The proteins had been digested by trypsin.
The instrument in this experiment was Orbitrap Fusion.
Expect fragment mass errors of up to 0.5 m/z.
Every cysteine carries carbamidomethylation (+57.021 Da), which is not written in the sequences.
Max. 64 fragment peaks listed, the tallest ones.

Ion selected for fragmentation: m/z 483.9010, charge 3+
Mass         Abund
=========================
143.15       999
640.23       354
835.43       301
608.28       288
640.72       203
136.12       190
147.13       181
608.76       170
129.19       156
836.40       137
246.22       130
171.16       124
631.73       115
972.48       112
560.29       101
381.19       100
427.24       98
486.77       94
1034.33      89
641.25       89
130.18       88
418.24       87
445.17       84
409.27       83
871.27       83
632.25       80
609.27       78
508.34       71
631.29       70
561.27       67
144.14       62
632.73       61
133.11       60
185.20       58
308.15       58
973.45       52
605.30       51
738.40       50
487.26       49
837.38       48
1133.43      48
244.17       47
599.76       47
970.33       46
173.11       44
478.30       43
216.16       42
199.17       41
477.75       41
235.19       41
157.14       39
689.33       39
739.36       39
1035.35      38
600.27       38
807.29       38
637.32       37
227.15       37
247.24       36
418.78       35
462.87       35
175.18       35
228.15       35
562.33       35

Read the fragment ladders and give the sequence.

The precursor m/z of 483.9010 at charge 3+ translates to a neutral mass of 1448.681 Da.

In the y series, reading runs from the C-terminus and begins at water plus a proton (19.018):
y1 147.13: +128.11 = K/Q
y2 246.22: +99.09 = V
y3 409.27: +163.05 = Y
y4 508.34: +99.07 = V
y5 637.32: +128.98 = E
y6 738.40: +101.08 = T
y7 835.43: +97.03 = P
y8 972.48: +137.05 = H
Between the last y ion and the whole peptide (MH+): 477.21 = a gap (residues unknown)

What the steps support is [gap 477.21]HPTEVYV(K/Q); they leave the rest open.

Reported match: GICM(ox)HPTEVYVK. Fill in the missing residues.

GIC(cam)M(ox) accounts for the 477.21 gap (calc. 477.172).
The peptide's calculated mass is 1448.679 Da.

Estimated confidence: 99%
Ions assigned: 129.19 y1-18, 136.12 immonium Y, 143.15 a2, 147.13 y1, 171.16 b2, 246.22 y2, 308.15 b5^2, 409.27 y3, 418.24 y7^2, 427.24 y10^3, 486.77 y8^2, 508.34 y4, 560.29 y9^2, 637.32 y5, 640.23 y10^2, 738.40 y6, 835.43 y7, 836.40 y7 iso1, 972.48 y8, 973.45 y8 iso1